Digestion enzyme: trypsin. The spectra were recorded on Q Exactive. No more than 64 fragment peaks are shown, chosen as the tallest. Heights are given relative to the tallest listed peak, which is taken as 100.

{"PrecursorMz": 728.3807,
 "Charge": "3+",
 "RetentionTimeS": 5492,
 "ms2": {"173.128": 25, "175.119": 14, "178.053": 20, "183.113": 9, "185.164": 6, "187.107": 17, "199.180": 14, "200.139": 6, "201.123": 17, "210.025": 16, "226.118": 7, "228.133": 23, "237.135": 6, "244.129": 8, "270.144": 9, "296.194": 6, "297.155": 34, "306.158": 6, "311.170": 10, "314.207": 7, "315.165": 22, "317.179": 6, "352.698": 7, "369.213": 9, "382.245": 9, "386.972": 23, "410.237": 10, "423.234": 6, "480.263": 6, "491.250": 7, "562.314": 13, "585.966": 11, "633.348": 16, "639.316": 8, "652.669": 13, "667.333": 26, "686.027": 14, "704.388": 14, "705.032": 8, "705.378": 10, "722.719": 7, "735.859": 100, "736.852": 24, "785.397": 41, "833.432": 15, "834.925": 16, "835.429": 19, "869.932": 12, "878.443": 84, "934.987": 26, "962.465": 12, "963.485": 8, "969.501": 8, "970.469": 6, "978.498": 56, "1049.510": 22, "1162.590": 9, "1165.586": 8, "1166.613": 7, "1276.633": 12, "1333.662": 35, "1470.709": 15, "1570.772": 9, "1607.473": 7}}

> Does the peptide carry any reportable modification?
No.

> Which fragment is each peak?
y13^2+ = 735.859 | y16^2+ = 878.443 | y18^2+ = 978.498 | y14^2+ = 785.397 | y12 = 1333.662 | b4-18 = 297.155 | y17^2+ = 934.987 | y12^2+ = 667.333 | internal SI-28 = 173.128 | b3 = 228.133 | b4 = 315.165 | y9 = 1049.510 | y15^2+ M+1 = 835.429 | internal SI = 201.123 | internal VS = 187.107 | y5 = 633.348 | y15^2+ = 834.925 | y7 = 833.432 | y13 = 1470.709 | y1 = 175.119 | y6 = 704.388 | y18^3+ = 652.669 | y4 = 562.314 | y16-17^2+ = 869.932 | y8 = 962.465 | y11 = 1276.633 | b5-18 = 410.237 | y10 = 1162.590 | internal SI-18 = 183.113 | internal GVS = 244.129 | y18-18^2+ = 969.501 | y6^2+ = 352.698 | internal GVS-18 = 226.118 | a3 = 200.139 | internal VH = 237.135 | internal SVVH = 423.234 | y2 = 306.158 | y5^2+ = 317.179

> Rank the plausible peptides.
AGVSISVVHGNLSEEAAKQMR
P(correct): 0.99